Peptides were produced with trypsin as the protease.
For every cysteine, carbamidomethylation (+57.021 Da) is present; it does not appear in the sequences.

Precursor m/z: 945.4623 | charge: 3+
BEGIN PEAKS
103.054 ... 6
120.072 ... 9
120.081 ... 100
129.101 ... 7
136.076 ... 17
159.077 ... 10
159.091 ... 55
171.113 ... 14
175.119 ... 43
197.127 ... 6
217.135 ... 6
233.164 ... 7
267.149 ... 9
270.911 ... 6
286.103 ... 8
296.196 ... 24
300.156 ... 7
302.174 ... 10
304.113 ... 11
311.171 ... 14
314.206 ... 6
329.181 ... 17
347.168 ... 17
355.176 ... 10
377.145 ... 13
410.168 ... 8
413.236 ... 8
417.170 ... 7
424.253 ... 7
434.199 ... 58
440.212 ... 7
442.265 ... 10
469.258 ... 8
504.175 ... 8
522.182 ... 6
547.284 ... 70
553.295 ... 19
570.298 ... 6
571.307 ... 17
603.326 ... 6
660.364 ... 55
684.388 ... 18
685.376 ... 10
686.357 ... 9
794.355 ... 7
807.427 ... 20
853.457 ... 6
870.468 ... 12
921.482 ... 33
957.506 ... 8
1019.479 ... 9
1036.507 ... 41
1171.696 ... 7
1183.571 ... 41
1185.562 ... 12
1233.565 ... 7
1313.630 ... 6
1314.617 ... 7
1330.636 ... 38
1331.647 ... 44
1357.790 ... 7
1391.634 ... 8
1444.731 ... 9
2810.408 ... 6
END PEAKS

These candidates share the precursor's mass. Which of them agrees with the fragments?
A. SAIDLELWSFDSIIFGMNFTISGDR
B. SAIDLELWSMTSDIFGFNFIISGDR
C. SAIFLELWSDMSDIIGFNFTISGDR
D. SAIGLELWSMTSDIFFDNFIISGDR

SAIGLELWSMTSDIFFDNFIISGDR, choice D. b and y ions matched to peaks: 5 for A, 8 for B, 5 for C and 18 for D.

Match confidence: very strong, 99%
Annotated peaks: 120.081 immonium F, 159.077 b2, 159.091 immonium W, 171.113 internal-IG, 175.119 y1, 286.103 internal-TSD-H2O, 296.196 internal-IIS-H2O, 300.156 internal-GLE, 304.113 internal-TSD, 311.171 b4-H2O, 314.206 internal-IIS, 329.181 b4, 347.168 y3, 377.145 internal-FDN, 410.168 internal-FFD, 413.236 internal-IGLE, 417.170 y4-NH3, 424.253 b5-H2O, 434.199 y4, 442.265 b5, 547.284 y5, 553.295 b6-H2O, 571.307 b6, 660.364 y6, 684.388 b7, 807.427 y7, 870.468 b8, 921.482 y8, 957.506 b9, 1019.479 y9-NH3, 1036.507 y9, 1183.571 y10, 1313.630 y11-NH3, 1330.636 y11, 1331.647 y11 isotope, 1391.634 b13